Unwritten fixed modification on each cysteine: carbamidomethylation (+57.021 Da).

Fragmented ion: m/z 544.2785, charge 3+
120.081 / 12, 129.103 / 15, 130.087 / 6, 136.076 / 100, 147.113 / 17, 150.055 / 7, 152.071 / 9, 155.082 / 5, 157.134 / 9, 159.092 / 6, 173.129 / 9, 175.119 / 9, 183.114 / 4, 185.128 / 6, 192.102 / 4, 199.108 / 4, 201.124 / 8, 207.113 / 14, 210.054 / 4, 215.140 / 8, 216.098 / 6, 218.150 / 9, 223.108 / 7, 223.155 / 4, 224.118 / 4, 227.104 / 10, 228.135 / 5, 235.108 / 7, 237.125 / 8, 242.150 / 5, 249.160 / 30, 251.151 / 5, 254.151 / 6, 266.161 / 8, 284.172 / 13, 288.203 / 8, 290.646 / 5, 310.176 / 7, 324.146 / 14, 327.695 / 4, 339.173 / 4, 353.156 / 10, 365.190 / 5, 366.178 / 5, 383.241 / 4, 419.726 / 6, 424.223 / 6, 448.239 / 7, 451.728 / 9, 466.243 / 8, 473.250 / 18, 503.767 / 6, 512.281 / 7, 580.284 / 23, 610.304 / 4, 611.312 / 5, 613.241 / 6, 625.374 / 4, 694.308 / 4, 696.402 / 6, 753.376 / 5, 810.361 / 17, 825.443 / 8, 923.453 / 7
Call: SQHINPEEAIEVHK - 0.99
Modified residues: none; Molecular formula: C70H111N21O24; Monoisotopic mass: 1629.8111 Da; Precursor mass error: +1.6 ppm; Cleavages seen: 12 of 13; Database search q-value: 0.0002; Source protein: N-acyl-phosphatidylethanolamine-hydrolyzing phospholipase D 2 (nape-2, Q965X9); Residues: 283-296; Organism: Caenorhabditis elegans; Measured neutral mass: 1629.814 Da; Stretches of unproven order: S1-Q2
Fragment assignments: 580.28 = b5, 147.11 = y1, 129.10 = y1-H2O, 284.17 = y2, 353.16 = b3, 825.44 = y7, 466.24 = b4, 266.16 = y2-H2O, 512.28 = y4, 130.09 = y1-NH3, 696.40 = y6, 216.10 = b2, 365.19 = HIN internal, 366.18 = EVH internal, 290.65 = b5 2+, 625.37 = y5, 339.17 = b6 2+, 383.24 = y3

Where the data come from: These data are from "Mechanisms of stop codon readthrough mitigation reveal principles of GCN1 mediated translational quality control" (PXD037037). Species in the dataset: Caenorhabditis elegans and Homo sapiens. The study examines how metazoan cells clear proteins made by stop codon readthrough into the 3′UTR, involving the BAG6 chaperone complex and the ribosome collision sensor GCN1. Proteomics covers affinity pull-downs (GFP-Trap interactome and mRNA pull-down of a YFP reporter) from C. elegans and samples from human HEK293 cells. The protein sample was treated with trypsin for digestion. Data were collected with HCD fragmentation on Q Exactive HF.